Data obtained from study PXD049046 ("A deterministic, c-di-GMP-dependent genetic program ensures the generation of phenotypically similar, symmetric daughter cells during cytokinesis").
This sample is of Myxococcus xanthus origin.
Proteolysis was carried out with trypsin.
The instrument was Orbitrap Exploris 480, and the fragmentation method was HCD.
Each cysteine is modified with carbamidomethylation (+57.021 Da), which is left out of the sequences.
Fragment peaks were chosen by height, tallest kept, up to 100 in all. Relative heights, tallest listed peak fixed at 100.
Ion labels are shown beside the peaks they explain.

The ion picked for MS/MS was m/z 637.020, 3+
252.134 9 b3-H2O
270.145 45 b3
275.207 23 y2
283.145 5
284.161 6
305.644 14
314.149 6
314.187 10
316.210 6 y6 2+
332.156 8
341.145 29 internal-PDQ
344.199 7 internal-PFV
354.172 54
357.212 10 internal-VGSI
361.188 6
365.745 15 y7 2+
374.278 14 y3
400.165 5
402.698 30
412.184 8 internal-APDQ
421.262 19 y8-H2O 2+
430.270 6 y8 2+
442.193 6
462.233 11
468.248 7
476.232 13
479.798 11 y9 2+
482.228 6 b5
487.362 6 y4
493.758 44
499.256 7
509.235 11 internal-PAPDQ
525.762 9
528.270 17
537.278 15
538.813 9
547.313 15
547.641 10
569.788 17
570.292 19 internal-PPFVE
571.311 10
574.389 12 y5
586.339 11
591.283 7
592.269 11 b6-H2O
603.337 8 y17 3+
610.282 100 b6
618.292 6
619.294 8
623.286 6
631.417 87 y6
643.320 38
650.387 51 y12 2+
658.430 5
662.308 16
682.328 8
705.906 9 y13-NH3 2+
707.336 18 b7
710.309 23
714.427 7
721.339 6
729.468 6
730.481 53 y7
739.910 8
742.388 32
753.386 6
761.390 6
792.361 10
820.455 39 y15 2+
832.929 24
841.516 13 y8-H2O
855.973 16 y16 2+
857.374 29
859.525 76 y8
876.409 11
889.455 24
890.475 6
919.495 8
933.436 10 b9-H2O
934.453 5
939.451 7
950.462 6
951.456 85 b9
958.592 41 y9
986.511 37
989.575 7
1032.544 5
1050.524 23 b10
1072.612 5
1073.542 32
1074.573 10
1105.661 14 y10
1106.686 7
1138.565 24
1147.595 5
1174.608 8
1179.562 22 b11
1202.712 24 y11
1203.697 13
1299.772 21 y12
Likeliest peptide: TPAPDQPPFVEVGSIVKK, 75%; alternatively PTAPDQPPFVEVGSIVKK, 25%
The peaks leave doubt about the order of one residue pair.
Precursor neutral mass: 1908.038 Da